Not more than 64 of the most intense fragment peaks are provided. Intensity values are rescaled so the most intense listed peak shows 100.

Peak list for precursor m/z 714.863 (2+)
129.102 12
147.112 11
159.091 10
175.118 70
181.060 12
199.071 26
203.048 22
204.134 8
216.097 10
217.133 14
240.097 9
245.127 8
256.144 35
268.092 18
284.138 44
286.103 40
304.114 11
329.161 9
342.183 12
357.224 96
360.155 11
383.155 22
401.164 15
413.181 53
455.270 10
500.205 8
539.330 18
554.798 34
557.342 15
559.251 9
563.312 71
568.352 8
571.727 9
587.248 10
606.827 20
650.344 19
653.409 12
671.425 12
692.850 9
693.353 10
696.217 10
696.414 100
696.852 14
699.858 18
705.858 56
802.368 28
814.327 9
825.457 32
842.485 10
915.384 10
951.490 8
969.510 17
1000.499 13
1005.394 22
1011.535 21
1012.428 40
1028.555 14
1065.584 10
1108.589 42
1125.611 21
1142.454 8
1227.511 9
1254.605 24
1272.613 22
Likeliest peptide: [Acetyl]-SSSPWEPATLRR
Assignment confidence: secure, 99%
Molecular formula: C62H97N19O20; Calculated monoisotopic mass: 1427.7157 Da; Intensity explained: 66%; Cleavages seen: 7 of 11; Taxon: Homo sapiens
Assignments: y1 = 175.118, y6 2+ = 357.224, y7 = 842.485, y8 = 1028.555, y9 = 1125.611, y9 2+ = 563.312, y10 2+ = 606.827, y11 2+ = 650.344, b3 = 304.114, b4 = 401.164, b5 = 587.248, b11 = 1254.605, y6-NH3 = 696.414, y7-NH3 = 825.457, y8-NH3 = 1011.535, y9-NH3 = 1108.589, y9-NH3 2+ = 554.798, b2-H2O = 199.071, b3-H2O = 286.103, b4-H2O = 383.155, a5 = 559.251, precursor-H2O 2+ = 705.858, internal-PW-CO = 256.144, internal-PW = 284.138, internal-PWE = 413.181, internal-PATLR = 539.330, immonium W = 159.091

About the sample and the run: Derived from Homo sapiens. Experimental condition: material: retinal pigment epithelium, organelle-enriched fraction; clinical group: early AMD (Minnesota Grading System stage 2). Protein cleavage by trypsin. The experiment used Orbitrap Fusion Lumos as its mass spectrometer.